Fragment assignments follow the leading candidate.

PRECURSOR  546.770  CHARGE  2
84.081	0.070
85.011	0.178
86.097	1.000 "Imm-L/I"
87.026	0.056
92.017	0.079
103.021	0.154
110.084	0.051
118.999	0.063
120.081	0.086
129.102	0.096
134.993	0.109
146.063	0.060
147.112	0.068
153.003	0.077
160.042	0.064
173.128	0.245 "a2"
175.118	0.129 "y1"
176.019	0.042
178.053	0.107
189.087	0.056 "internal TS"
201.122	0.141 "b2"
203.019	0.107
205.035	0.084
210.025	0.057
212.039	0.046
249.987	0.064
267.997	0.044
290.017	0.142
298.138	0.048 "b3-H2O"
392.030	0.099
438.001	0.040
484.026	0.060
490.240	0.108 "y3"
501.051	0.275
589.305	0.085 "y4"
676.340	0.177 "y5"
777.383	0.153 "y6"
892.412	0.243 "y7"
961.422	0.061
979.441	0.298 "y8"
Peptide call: LSDTSVWER (very high, 99%)
PTMs: none; Molecular formula: C47H73N13O17; Calculated mass: 1091.5247 Da; Intensity explained: 52%; Cleavages seen: 7 of 8; Neutral mass: 1091.525 Da

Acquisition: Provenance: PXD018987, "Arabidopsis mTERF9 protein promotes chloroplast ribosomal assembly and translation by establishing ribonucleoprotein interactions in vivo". Organism: Arabidopsis thaliana. Digestion protease: trypsin. The instrument in this experiment was Q Exactive.